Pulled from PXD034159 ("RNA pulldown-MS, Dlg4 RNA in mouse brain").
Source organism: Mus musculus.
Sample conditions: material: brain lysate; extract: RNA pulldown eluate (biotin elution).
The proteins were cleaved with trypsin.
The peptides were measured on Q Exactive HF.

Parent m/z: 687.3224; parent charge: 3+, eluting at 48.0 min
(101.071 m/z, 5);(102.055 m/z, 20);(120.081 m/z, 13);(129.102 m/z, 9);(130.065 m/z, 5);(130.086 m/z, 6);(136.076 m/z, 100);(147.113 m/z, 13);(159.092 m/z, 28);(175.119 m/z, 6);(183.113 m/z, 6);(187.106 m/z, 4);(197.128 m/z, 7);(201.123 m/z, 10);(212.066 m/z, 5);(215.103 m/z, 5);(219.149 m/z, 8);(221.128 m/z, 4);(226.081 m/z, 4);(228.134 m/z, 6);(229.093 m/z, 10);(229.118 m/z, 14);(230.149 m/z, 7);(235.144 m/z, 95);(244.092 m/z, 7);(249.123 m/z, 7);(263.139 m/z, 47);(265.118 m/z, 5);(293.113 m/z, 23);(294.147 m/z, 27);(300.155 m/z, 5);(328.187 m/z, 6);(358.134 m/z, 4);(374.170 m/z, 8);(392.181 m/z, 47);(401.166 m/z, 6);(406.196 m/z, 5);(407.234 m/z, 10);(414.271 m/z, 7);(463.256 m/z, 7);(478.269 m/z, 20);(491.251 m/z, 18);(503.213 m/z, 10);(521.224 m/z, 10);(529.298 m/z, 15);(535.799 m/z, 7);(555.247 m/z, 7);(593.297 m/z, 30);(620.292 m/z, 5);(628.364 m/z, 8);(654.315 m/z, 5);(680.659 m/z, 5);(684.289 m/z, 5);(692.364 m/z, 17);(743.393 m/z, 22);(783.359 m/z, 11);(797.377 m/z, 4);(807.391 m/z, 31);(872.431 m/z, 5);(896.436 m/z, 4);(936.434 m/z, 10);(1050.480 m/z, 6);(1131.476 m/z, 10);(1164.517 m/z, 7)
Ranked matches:
#1 YVEVYEINNEDVDALM[Oxidation]K [secure]
Modified residues: oxidation on M16
Chemical formula: C90H138N20O33S
Precursor error: -0.1 ppm
Intensity explained: 83%
Bonds covered: 15 of 16
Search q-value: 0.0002
Measured neutral mass: 2058.945 Da
Fragment ions: immonium E 102.06 | y_1-H2O 129.10 | y_1-NH3 130.09 | immonium Y 136.08 | y_1 147.11 | int DV-CO 187.11 | int VE-CO 201.12 | int DV 215.10 | int NE-H2O 226.08 | int IN 228.13 | int NN 229.09 | int VE 229.12 | y_2-CH4SO 230.15 | a_2 235.14 | int NE 244.09 | b_2 263.14 | int YE-CO 265.12 | int YE 293.11 | y_2 294.15 | int DAL 300.16 | int VEV 328.19 | int NNE 358.13 | b_3-H2O 374.17 | b_3 392.18 | int DVDA 401.17 | int YEI 406.20 | y_3 407.23 | y_4-CH4SO 414.27 | a_4 463.26 | y_4 478.27 | b_4 491.25 | int EVYE 521.22 | y_5-CH4SO 529.30 | y_5 593.30 | y_6-CH4SO 628.36 | b_5 654.32 | y_6 692.36 | y_7-CH4SO 743.39 | b_6 783.36 | y_7 807.39 | y_8-CH4SO 872.43 | b_7 896.44 | y_8 936.43 | y_9 1050.48 | y_10 1164.52